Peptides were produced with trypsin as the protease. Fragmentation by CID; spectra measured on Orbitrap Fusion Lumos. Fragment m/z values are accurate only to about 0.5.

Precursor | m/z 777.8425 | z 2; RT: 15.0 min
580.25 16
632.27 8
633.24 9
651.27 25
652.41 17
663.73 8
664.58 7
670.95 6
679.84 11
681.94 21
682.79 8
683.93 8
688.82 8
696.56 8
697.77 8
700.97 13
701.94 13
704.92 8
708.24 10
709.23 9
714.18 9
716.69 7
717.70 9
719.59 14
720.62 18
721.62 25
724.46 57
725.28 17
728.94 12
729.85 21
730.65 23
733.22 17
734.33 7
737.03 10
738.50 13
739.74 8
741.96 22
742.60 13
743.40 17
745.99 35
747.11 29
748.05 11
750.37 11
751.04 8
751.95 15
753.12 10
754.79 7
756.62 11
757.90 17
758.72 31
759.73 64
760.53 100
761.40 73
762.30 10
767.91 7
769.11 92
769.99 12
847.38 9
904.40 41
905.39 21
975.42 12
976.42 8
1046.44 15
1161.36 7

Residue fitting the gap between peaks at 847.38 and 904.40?
Gap of 57.02 observed, consistent with residue mass 57.02 for glycine (G).

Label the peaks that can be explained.
750.37 -> y6, 847.38 -> y7, 904.40 -> y8, 975.42 -> y9, 1046.44 -> y10, 1161.36 -> y11, 700.97 -> y14(2+), 580.25 -> b7, 651.27 -> b8, 708.24 -> b9, 733.22 -> y6-NH3, 633.24 -> b8-H2O, 769.11 -> p-H2O(2+), 734.33 -> y6-NH3 M+1, 905.39 -> y8 M+1, 976.42 -> y9 M+1

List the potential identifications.
GPPAADAAGPDDM(ox)EPK
Est. probability: 0.95

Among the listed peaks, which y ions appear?
y6, y7, y8, y9, y10, y11 and y14.

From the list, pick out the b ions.
b7, b8 and b9.

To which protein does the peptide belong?
Sarcospan (SSPN, Q14714, Homo sapiens), residues 15 to 30.